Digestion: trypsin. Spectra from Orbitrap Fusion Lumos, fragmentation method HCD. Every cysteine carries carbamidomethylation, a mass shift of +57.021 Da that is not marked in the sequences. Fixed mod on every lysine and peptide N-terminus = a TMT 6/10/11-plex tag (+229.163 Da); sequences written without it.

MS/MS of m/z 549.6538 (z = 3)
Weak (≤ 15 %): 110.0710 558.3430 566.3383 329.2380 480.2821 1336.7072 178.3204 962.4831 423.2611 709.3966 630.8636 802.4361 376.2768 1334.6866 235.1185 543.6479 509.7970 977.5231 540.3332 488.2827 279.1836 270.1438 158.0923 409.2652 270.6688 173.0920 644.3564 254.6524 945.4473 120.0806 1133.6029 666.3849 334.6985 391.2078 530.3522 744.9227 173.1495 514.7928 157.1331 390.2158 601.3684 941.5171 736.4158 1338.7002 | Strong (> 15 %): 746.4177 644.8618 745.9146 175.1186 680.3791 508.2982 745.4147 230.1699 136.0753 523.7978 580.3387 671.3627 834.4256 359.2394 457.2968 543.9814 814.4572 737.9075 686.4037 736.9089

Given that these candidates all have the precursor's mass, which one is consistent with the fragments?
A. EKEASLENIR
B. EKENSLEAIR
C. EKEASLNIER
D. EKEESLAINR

Choice B, EKENSLEAIR. Matched b and y ion counts: 5 for A, 11 for B, 4 for C and 4 for D.

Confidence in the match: near certain, 99%
Assignments:
644.8618 → b7²⁺
175.1186 → y1
680.3791 → b8²⁺
230.1699 → tag ion
523.7978 → b5²⁺
580.3387 → b6²⁺
359.2394 → y3
543.9814 → prec-NH3³⁺
480.2821 → b4²⁺
423.2611 → b3²⁺
802.4361 → y7
543.6479 → prec-H2O³⁺
488.2827 → y4
158.0923 → y1-NH3
514.7928 → b5-H2O²⁺
601.3684 → y5